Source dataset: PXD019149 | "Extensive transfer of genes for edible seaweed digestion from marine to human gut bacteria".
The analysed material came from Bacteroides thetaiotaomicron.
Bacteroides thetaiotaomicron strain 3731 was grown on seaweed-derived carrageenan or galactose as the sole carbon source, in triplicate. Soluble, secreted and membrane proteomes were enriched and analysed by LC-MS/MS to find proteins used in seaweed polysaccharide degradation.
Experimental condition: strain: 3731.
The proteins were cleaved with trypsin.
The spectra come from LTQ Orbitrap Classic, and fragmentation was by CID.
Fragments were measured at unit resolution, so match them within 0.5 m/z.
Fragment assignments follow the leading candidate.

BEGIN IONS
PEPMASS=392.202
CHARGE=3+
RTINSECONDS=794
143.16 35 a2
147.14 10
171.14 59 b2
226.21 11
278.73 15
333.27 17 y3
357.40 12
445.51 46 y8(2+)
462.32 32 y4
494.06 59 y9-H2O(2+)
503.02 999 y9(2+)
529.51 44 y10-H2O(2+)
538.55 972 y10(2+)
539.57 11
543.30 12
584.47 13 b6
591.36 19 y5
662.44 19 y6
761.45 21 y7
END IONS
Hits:
#1 VADKVAEEADK - 99%
Modified residues: none
Molecular formula: C49H83N13O20
Calculated monoisotopic mass: 1173.5877 Da
Cleavages seen: 8 of 10
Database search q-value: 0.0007